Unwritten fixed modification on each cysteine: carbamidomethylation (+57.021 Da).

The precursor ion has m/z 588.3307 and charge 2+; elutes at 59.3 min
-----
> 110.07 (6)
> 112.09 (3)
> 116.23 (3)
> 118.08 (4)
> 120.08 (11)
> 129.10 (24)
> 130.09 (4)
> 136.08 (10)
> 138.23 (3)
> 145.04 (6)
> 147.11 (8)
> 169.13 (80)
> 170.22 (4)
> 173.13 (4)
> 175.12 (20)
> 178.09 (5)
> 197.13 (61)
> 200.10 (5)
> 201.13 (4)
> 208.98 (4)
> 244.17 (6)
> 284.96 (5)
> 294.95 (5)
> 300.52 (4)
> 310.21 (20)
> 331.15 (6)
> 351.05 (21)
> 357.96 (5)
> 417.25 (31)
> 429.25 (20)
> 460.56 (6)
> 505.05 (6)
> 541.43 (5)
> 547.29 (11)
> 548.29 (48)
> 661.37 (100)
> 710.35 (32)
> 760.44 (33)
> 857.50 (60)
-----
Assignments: 147.11 [y1], 417.25 [y4], 548.29 [y5], 661.37 [y6], 760.44 [y7], 857.50 [y8], 429.25 [y8(2+)], 129.10 [y1-H2O], 130.09 [y1-NH3], 201.13 [y2-NH3], 178.09 [a1], 169.13 [int. PV-CO], 197.13 [int. PV], 200.10 [int. AQ], 310.21 [int. IPV], 331.15 [int. MAQ], 136.08 [Imm-Y]
Candidates, best first: {"(ac)-YIPVLMAQAK": "99%"}
PTMs: acetylation on the N-terminus; Share of listed intensity explained: 75%

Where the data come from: Origin (species): Homo sapiens. Cleavage enzyme: trypsin. Fragmentation type: HCD.